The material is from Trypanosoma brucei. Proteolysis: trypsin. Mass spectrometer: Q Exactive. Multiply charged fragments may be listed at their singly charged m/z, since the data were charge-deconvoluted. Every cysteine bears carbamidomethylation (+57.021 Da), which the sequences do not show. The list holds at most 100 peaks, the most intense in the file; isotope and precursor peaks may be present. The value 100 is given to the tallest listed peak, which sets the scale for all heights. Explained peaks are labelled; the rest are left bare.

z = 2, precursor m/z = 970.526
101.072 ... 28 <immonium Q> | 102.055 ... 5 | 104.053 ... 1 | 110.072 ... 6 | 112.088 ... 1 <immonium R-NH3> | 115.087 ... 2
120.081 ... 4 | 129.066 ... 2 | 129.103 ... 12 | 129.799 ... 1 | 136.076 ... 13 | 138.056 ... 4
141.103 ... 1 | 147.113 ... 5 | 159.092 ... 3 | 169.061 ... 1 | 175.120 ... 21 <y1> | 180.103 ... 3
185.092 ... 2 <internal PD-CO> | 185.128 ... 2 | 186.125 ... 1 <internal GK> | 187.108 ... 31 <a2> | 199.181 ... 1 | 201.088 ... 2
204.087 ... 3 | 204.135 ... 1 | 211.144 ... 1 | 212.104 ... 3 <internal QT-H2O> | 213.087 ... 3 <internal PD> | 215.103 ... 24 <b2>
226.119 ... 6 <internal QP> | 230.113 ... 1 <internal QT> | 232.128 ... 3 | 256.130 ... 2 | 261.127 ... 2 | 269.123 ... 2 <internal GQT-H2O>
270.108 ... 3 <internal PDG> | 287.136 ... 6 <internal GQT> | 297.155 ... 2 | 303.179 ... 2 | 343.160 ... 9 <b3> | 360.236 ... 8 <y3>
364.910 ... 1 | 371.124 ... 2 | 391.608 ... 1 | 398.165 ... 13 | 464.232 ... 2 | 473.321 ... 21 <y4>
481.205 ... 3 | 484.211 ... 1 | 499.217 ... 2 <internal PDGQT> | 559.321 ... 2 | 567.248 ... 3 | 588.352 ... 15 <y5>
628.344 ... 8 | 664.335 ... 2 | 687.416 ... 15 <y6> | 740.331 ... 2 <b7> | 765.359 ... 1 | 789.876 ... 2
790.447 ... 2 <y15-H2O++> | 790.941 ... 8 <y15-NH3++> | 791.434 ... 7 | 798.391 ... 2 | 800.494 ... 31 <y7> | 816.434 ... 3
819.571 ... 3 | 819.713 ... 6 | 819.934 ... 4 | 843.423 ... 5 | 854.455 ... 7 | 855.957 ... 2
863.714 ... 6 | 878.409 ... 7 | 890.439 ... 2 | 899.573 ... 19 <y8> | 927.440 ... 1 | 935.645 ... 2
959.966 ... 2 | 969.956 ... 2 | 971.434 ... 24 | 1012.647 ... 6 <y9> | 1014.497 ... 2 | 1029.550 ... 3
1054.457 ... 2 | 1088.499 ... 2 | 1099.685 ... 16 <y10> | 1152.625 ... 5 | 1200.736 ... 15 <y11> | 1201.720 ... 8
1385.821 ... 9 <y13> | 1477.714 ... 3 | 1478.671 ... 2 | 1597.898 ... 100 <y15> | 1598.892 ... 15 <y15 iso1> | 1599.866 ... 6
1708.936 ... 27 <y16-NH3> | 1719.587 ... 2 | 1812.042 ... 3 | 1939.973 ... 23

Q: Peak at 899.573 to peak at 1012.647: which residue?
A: Observed difference: 113.074. Matching residue: leucine or isoleucine (L/I). Residue mass: 113.084.

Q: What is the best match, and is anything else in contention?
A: DVQPDGQTSLVIVDLGKR
Probability: 99%

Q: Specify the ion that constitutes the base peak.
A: The signal at m/z 1597.898 is annotated y15: the last 15 residues (PDGQTSLVIVDLGKR), charge 1+.